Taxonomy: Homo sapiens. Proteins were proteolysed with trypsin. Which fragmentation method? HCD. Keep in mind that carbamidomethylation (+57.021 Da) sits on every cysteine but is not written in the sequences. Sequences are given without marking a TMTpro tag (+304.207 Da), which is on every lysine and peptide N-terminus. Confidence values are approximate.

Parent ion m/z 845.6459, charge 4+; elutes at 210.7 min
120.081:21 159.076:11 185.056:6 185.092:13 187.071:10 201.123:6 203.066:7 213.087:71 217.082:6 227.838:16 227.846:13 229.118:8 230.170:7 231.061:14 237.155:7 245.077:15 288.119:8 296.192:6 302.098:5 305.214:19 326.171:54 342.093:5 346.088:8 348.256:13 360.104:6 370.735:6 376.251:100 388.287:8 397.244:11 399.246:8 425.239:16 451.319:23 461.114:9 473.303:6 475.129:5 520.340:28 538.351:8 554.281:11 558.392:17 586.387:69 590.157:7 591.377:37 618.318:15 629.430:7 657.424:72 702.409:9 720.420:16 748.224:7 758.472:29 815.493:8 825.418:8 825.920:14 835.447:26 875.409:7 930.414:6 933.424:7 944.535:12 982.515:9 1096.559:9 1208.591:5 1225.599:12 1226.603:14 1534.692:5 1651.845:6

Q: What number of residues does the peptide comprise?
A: It contains 25 residues.

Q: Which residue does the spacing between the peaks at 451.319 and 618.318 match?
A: Observed difference: 166.999. Matching residue: serine (S) with phosphorylation. Residue mass: 166.998.

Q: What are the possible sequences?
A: APLATGEDDDDEVPDLVENFDEAS[+79.9663]K (secure)

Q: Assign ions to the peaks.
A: 120.081 is immonium F, 159.076 is internal TG, 185.092 is internal PD-CO, 187.071 is internal GE, 201.123 is internal EV-CO, 203.066 is internal DD-CO, 213.087 is internal PD, 217.082 is internal ED-CO, 229.118 is internal EV, 231.061 is internal DD, 245.077 is internal ED, 288.119 is internal TGE, 296.192 is y3-H3PO4(2+), 302.098 is internal GED, 305.214 is intact tag, 326.171 is internal EVP, 342.093 is internal EDD-H2O, 346.088 is internal DDD, 348.256 is a1, 360.104 is internal EDD, 376.251 is b1, 425.239 is internal VPDL, 451.319 is y1, 461.114 is internal DDDD, 473.303 is b2, 475.129 is internal EDDD, 520.340 is y2-H3PO4, 554.281 is internal PDLVE, 558.392 is a3, 586.387 is b3, 591.377 is y3-H3PO4, 618.318 is y2, 629.430 is a4, 657.424 is b4, 720.420 is y4-H3PO4, 758.472 is b5, 815.493 is b6, 825.418 is y12-H3PO4(2+), 825.920 is y12-H3PO4(2+)+i, 835.447 is y5-H3PO4, 933.424 is y5, 944.535 is b7, 982.515 is y6-H3PO4, 1096.559 is y7-H3PO4, 1225.599 is y8-H3PO4, 1226.603 is y8-H3PO4+i

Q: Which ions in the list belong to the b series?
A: b1, b2, b3, b4, b5, b6 and b7.

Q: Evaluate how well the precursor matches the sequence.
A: Theoretical m/z 845.6454; mass error +0.6 ppm.